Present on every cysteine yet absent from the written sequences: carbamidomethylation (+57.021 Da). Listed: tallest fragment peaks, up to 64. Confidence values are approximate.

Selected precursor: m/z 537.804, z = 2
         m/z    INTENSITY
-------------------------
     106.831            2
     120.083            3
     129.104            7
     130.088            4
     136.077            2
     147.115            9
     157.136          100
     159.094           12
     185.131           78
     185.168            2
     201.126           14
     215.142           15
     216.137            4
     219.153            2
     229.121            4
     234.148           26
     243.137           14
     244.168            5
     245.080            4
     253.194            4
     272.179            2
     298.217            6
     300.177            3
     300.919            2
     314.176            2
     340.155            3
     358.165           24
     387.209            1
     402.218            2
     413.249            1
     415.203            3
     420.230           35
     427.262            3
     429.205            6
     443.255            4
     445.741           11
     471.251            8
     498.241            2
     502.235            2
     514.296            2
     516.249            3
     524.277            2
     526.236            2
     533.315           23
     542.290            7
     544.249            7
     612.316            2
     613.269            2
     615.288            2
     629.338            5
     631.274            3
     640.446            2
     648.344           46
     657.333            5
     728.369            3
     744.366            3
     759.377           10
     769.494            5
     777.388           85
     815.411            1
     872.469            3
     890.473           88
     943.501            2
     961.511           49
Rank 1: IAIEDLWSK (tentative, 50%); alternatively LAIEDLWSK (tentative, 50%)
Assignments, assuming the first: 157.14 [a(2)]; 890.47 [y(7)]; 777.39 [y(6)]; 185.13 [b(2)]; 961.51 [y(8)]; 648.34 [y(5)]; 420.23 [y(3)]; 234.15 [y(2)]; 358.17 [internal IED]; 533.32 [y(4)]; 215.14 [internal IE-CO]; 201.13 [internal DL-CO]; 243.14 [internal IE]; 159.09 [immonium W]; 445.74 [y(7)²⁺]; 759.38 [y(6)-H2O]; 147.12 [y(1)]; 471.25 [internal IEDL]; 129.10 [y(1)-H2O]; 544.25 [internal EDLW]; 542.29 [b(5)]; 429.21 [internal AIED]; 298.22 [b(3)]; 229.12 [internal DL]; 216.14 [y(2)-H2O]; 130.09 [y(1)-NH3]; 245.08 [internal ED]; 300.18 [internal LW]; 415.20 [internal DLW]; 872.47 [y(7)-H2O]; 340.16 [internal IED-H2O]; 427.26 [b(4)]; 943.50 [y(8)-H2O]; 402.22 [y(3)-H2O]; 314.18 [internal AIE]; 514.30 [a(5)]; 272.18 [internal LW-CO]; 502.24 [internal DLWS]; 524.28 [b(5)-H2O]; 387.21 [internal LWS]

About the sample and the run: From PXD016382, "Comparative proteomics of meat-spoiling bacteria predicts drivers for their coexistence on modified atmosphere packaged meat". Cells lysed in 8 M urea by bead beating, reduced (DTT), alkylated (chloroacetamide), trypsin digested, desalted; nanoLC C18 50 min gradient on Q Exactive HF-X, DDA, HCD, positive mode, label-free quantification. The sample: material: bacterial cells; medium: meat simulation medium; time: exponential growth phase. enzyme=trypsin. Peptides were fragmented with HCD and the spectra were recorded on Q Exactive HF-X.